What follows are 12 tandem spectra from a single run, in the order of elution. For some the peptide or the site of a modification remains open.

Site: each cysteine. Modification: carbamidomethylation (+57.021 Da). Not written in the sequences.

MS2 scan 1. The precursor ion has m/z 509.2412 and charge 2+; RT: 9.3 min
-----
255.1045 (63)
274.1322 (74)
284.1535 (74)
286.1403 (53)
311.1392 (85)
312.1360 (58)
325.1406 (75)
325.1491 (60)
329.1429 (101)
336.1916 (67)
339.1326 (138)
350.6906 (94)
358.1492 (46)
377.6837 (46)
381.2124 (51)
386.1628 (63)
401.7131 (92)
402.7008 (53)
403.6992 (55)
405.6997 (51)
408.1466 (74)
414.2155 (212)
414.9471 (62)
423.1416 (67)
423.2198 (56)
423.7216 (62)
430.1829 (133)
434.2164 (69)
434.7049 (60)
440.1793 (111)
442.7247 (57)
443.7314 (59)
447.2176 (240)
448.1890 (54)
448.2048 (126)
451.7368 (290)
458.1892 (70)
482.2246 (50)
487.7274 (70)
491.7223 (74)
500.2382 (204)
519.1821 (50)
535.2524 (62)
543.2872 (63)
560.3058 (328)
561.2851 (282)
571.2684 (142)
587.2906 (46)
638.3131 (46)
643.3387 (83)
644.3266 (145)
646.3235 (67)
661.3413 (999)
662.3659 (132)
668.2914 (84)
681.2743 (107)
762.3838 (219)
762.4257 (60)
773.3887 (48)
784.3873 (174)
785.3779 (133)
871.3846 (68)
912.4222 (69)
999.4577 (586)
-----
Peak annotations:
447.22  y4
560.31  y5
661.34  y6
423.22  y8^2+
451.74  y9^2+
458.19  b5
571.27  b6
871.38  b9
543.29  y5-NH3
643.34  y6-H2O
644.33  y6-NH3
414.22  y8-H2O^2+
442.72  y9-H2O^2+
339.13  b4-H2O
440.18  b5-H2O
668.29  b7-NH3
500.24  p-H2O^2+
286.14  internal TT[Dehydrated]T
Suggested sequence: DGTT[Dehydrated]TLNGEK (0.35); DGT[Dehydrated]TTLNGEK (0.35); D[Dehydrated]GTTTLNGEK (0.10); DGTTT[Dehydrated]LNGEK (0.05)
These differ only in where the modification sits.

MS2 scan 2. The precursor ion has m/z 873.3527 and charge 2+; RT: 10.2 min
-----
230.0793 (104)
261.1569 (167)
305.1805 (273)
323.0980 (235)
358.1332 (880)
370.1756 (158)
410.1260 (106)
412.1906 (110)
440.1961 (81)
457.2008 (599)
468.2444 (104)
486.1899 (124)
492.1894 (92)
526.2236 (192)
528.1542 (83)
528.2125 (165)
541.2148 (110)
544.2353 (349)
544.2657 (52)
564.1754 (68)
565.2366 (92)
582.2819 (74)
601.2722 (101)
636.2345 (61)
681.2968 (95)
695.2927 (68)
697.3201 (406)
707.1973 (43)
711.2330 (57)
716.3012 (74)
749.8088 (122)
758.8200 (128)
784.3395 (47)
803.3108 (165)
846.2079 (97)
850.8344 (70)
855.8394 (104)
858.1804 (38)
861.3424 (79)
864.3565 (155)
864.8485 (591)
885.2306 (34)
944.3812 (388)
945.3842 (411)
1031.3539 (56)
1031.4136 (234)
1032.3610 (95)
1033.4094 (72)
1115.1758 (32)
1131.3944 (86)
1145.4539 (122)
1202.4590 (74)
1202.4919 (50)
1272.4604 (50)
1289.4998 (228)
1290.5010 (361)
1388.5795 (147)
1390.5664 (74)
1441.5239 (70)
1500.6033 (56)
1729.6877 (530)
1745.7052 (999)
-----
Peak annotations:
305.18  y3
468.24  y4
582.28  y5
697.32  y6
944.38  y8
1031.41  y9
1145.45  y10
1202.46  y11
1289.50  y12
1388.58  y13
758.82  y14^2+
230.08  b2
358.13  b3
457.20  b4
544.24  b5
1441.52  b13
1272.46  y12-NH3
749.81  y14-H2O^2+
526.22  b5-H2O
1032.36  b10-NH3
864.36  p-H2O^2+
864.85  p-NH3^2+
1745.71  p
945.38  y8 M+1
1290.50  y12 M+1
Suggested sequence: DNQVSGNSSCN[Deamidated]NYTGK (0.85); DNQVSGNSSCNN[Deamidated]YTGK (0.15)
These differ only in where the modification sits.

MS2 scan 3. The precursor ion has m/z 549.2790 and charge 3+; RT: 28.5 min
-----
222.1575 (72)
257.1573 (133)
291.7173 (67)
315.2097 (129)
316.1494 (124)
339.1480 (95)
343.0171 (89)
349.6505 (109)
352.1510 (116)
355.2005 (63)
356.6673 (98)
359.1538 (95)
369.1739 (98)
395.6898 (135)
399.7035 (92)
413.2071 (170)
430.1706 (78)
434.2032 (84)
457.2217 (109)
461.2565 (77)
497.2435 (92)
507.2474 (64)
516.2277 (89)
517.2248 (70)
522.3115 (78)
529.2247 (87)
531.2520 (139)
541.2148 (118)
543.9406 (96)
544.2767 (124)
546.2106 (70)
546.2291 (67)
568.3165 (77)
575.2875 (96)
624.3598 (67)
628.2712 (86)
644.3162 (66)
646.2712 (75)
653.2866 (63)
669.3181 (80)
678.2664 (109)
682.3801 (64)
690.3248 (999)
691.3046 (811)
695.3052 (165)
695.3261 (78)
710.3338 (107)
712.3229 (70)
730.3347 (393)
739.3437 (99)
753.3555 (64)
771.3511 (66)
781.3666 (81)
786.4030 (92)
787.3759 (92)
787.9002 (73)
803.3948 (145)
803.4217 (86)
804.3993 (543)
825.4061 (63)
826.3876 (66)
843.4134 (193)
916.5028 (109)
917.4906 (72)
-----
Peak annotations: none
Suggested sequence: no confident match

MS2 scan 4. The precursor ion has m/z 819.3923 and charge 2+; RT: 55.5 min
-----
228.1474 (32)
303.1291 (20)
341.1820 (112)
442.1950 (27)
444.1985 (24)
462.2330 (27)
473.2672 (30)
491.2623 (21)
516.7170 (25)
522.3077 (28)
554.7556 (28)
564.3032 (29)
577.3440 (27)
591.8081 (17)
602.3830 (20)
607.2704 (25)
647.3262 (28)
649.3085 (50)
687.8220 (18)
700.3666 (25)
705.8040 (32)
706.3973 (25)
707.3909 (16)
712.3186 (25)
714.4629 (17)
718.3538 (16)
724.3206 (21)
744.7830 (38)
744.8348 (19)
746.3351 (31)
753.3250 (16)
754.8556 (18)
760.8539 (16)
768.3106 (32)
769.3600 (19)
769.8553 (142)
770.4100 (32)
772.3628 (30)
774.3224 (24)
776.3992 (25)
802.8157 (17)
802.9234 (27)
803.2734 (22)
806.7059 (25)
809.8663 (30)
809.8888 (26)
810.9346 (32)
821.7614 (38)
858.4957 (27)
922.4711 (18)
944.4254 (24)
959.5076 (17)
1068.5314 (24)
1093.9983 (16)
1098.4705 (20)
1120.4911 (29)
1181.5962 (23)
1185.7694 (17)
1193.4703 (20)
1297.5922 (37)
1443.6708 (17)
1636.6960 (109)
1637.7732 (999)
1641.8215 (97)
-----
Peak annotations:
647.33  y5
1297.59  y10
649.31  y10^2+
769.86  y13^2+
341.18  b4
1120.49  b10
760.85  y13-H2O^2+
1637.77  p
Suggested sequence: VPGSPYEFNQ[Deamidated]ELEK (0.40); another sequence or form (0.60)

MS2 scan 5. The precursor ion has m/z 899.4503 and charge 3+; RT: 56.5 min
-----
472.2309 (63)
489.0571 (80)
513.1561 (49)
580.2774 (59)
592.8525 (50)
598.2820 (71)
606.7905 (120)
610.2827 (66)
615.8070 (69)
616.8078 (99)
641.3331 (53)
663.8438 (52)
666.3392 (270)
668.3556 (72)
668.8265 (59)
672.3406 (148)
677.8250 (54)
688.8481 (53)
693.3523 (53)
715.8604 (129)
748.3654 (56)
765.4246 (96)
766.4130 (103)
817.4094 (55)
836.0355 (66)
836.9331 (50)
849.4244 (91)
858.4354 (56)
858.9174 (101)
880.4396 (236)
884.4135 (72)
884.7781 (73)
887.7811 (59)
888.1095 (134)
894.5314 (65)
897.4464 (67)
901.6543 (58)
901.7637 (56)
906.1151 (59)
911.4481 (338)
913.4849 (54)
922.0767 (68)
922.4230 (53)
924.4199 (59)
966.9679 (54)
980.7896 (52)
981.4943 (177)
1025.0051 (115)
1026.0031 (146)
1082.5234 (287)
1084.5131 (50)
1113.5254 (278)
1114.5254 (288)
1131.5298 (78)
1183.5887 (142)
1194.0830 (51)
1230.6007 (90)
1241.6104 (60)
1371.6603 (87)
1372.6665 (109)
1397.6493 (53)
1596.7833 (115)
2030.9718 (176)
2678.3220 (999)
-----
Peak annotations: none
Suggested sequence: unidentified

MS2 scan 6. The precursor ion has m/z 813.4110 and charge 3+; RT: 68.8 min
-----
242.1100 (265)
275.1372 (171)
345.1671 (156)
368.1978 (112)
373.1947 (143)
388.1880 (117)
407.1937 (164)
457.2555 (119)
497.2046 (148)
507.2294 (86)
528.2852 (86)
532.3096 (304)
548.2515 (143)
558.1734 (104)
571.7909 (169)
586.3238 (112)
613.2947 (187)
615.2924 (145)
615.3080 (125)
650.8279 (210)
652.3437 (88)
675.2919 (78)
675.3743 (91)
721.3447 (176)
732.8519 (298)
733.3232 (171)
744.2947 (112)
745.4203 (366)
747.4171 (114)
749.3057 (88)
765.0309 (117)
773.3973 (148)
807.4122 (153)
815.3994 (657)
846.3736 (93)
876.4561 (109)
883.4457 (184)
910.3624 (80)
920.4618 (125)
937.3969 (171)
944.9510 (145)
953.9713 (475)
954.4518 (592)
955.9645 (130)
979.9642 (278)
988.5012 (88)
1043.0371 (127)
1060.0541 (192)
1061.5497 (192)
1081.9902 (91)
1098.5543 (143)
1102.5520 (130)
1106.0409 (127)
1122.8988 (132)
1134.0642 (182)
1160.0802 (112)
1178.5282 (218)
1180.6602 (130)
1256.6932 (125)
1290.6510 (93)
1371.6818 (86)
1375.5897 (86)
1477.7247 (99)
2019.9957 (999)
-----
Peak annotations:
745.42  y7
876.46  y8
1477.72  y14
953.97  y18^2+
2020.00  y19
1060.05  y20^2+
532.31  b5
615.31  y6-NH3
1102.55  y11-NH3
944.95  y18-H2O^2+
1160.08  y22-H2O^2+
807.41  p-H2O^3+
Suggested sequence: TAFVLSNIDDKN[Deamidated]GSVMLQNTAAK (0.70); another sequence or form (0.30)

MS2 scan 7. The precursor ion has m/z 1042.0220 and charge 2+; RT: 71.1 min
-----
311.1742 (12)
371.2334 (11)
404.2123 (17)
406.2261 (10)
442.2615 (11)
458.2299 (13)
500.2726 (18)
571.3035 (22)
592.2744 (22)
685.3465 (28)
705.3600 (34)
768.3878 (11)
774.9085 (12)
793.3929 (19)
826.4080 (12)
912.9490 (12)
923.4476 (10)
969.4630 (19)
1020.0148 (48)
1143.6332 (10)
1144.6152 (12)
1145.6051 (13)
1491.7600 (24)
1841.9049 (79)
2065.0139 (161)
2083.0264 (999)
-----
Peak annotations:
404.21  y4
592.27  y6
705.36  y7
500.27  b5
571.30  b6
685.35  b7
768.39  b8
1491.76  b15
2083.03  p
Suggested sequence: IETGVANT[Dehydrated]GDPVEIIGMGAEK (0.25); IETGVANTGD[Dehydrated]PVEIIGMGAEK (0.10); IETGVANTGDPVE[Dehydrated]IIGMGAEK (0.05); another sequence or form (0.60)
These differ only in where the modification sits.

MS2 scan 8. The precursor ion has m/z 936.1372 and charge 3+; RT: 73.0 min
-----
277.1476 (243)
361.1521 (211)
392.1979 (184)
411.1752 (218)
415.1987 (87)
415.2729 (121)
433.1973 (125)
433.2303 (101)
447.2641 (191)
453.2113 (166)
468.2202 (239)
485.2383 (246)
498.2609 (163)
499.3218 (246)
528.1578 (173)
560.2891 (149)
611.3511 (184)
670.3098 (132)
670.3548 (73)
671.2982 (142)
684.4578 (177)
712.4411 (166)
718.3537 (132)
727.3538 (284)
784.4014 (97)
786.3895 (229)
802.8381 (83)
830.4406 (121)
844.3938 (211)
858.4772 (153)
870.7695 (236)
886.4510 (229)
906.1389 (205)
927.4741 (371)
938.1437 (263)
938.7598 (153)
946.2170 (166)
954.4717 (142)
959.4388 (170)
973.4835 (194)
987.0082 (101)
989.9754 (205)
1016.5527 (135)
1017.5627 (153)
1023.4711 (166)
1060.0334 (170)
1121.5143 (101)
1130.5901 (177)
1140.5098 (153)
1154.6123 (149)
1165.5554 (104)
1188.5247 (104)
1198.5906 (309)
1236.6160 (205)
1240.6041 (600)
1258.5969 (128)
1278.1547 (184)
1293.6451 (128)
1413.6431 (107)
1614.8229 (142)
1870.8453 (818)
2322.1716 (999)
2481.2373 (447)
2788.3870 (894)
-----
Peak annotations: none
Suggested sequence: no confident match

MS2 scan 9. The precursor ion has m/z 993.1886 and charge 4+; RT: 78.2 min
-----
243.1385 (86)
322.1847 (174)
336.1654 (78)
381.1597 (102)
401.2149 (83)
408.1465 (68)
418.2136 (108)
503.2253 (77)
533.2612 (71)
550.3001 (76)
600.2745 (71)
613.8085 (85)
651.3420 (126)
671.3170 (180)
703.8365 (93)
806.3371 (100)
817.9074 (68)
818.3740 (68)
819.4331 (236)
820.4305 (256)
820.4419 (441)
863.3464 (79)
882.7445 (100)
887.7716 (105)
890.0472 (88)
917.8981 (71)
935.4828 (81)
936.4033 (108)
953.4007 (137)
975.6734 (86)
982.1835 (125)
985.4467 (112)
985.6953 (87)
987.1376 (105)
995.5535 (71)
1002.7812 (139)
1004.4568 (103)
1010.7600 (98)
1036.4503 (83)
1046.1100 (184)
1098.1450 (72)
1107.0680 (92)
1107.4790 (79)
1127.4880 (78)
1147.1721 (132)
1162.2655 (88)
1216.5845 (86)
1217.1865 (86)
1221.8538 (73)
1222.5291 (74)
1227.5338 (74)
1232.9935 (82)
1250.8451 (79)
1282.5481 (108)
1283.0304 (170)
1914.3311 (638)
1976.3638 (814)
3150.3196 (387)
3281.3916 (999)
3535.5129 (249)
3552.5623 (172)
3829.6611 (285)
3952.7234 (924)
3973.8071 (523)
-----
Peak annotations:
322.18  y2
550.30  y4
651.34  y5
819.43  y7
703.84  y12^2+
3281.39  y27
1127.49  y28^3+
3552.56  y30
1227.53  y31^3+
1914.33  y32^2+
418.21  b4
806.34  b21^3+
1282.55  b22^2+
533.26  y4-NH3
401.21  y7-H2O^2+
3535.51  y30-NH3
671.32  b7-H2O
818.37  b8-H2O
Suggested sequence: AAFQN[Deamidated]GVFESNDDNCLMHHLDFPFNDNPATLDFR (0.70); AAFQNGVFESNDDN[Deamidated]CLMHHLDFPFNDNPATLDFR (0.05); AAFQNGVFESN[Deamidated]DDNCLMHHLDFPFNDNPATLDFR (0.05); another sequence or form (0.20)
These differ only in where the modification sits.

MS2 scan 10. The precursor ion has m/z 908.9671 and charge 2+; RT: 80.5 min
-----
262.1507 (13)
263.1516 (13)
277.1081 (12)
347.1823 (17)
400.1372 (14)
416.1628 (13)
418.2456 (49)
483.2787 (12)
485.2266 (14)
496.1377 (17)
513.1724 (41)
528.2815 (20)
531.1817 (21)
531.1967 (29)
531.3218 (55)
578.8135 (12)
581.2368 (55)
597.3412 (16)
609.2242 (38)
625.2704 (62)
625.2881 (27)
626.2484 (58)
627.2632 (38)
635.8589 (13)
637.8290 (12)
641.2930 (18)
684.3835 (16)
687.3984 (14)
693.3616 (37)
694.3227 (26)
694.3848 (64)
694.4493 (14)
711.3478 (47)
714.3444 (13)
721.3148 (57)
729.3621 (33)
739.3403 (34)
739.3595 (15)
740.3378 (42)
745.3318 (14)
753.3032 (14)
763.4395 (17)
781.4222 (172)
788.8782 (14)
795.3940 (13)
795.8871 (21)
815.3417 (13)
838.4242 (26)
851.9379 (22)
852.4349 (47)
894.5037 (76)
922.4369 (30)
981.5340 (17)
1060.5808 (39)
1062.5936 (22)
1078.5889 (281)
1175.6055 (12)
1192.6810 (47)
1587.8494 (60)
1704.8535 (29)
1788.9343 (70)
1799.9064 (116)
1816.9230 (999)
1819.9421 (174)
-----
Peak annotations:
262.15  y2
418.25  y4
531.32  y5
694.38  y6
781.42  y7
894.50  y8
981.53  y9
1078.59  y10
1587.85  y14
513.17  b4
739.34  b6
1060.58  y10-H2O
609.22  b5-NH3
711.35  a6
1816.92  p
Suggested sequence: DNWN[Ammonia-loss]ILPSLSYIGVSR (0.70); another sequence or form (0.30)

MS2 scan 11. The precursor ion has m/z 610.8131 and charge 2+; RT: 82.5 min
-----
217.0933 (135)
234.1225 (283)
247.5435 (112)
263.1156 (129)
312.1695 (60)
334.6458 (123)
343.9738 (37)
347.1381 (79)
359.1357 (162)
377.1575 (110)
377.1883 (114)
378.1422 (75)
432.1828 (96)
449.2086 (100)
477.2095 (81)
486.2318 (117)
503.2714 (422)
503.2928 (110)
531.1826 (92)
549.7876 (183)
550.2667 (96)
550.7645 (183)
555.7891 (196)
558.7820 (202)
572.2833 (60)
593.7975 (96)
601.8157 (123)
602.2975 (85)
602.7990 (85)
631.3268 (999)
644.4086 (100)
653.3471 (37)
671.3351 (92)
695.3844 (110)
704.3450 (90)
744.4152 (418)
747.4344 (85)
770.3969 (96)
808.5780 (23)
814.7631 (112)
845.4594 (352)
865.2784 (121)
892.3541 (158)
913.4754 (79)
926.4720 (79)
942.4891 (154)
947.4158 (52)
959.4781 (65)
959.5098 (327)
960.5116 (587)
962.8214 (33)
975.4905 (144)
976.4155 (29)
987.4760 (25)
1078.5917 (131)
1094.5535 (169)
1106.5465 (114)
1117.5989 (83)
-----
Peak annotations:
503.27  y4
631.33  y5
744.42  y6
845.46  y7
959.51  y8
477.21  b4
942.49  y8-NH3
359.14  b3-NH3
572.28  b5-H2O
234.12  a2
601.82  p-H2O^2+
602.30  p-NH3^2+
602.80  p-NH3^2+ M+1
Suggested sequence: NFNTIQAWAR (0.99)

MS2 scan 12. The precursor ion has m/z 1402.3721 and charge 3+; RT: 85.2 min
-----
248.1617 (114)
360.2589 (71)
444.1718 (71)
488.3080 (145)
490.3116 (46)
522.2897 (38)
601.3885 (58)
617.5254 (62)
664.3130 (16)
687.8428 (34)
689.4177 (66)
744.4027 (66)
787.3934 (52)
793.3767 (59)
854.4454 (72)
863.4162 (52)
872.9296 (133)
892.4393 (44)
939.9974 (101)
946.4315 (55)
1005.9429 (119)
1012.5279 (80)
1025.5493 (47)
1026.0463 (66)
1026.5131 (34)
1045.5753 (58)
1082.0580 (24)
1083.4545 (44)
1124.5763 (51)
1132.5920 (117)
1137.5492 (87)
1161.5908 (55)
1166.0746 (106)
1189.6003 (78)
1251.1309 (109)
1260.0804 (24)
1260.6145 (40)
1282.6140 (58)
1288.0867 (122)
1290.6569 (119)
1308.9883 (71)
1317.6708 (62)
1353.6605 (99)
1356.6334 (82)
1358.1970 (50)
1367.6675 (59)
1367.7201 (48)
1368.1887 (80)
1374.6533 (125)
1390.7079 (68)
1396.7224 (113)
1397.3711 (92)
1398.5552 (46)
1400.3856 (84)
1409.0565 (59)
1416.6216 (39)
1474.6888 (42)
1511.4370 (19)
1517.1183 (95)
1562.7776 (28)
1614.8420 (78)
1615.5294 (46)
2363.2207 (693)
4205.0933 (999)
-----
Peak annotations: none
Suggested sequence: unassigned

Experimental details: Origin (species): Flavobacterium johnsoniae. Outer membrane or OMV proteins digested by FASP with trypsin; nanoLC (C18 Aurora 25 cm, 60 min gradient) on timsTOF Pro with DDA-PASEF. Sample conditions: medium: CYE medium. Enzymatic digestion was performed using trypsin. Note that the instrument was timsTOF Pro.